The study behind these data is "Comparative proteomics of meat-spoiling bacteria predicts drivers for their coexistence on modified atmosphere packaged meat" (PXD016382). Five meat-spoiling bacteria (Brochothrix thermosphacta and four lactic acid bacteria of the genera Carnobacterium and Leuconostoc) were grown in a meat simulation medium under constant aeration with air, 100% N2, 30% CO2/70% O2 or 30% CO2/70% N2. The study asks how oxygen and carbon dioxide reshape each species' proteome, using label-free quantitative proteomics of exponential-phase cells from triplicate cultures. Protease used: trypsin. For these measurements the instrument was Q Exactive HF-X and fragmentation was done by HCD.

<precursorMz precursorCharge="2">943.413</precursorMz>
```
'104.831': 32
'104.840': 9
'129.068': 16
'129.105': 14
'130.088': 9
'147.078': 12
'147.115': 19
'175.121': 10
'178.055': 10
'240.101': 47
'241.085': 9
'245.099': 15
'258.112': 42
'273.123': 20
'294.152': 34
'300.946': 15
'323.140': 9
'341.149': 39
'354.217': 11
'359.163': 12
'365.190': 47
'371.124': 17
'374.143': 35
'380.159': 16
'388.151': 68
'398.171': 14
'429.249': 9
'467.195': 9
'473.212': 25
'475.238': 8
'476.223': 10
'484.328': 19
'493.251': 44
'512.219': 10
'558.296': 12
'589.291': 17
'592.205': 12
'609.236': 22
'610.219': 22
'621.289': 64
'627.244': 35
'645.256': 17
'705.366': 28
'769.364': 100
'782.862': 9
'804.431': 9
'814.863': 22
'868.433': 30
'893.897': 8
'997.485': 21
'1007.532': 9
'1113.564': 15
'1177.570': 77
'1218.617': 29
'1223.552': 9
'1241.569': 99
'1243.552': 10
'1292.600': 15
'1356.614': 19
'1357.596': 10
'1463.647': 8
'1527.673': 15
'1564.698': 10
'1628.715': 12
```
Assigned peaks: y1+ +K (147.115); y2+ +M[Oxidation] (294.152); y3+ +A (365.190); y4+ +Q (493.251); y6+ +FE (769.364); y7+ +V (868.433); y8+ +E (997.485); y10+ +PM[Oxidation] (1241.569); y10++ (621.289); y13+ +GND (1527.673); y14+ +T (1628.715); y14++ (814.863); b2+ +EQ (258.112); b3+ +T (359.163); b6+ +GND (645.256); y1-H2O+ (129.105); y1-NH3+ (130.088); y4-CH4SO+ (429.249); y4-H2O+ (475.238); y4-NH3+ (476.223); y5-CH4SO+ (558.296); y6-CH4SO+ (705.366); y7-CH4SO+ (804.431); y10-CH4SO+ (1177.570); y10-H2O+ (1223.552); y10-CH4SO++ (589.291); y11-CH4SO+ (1292.600); y14-CH4SO++ (782.862); b2-H2O+ (240.101); b2-NH3+ (241.085); b3-H2O+ (341.149); b4-H2O+ (398.171); b5-H2O+ (512.219); b6-H2O+ (627.244); PM[Oxidation] internal (245.099); TGN internal (273.123); PM[Oxidation]E internal (374.143); TGND internal (388.151); PM[Oxidation]EV internal (473.212)
Likeliest peptide: EQTGNDPM[Oxidation]EVFEQAM[Oxidation]K
Confidence: confident, 99%
Could also be: none in contention
Mods: oxidation on M8 and oxidation on M15
Monoisotopic mass: 1884.7870 Da
Share of listed intensity explained: 76%
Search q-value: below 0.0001
From protein: Small ribosomal subunit protein uS7 (rpsG, A0A2R7ZTN1)
Protein's organism: Carnobacterium divergens
Residues whose order the peaks leave open: E1-Q2, G4-D6, P7-M8, F11-E12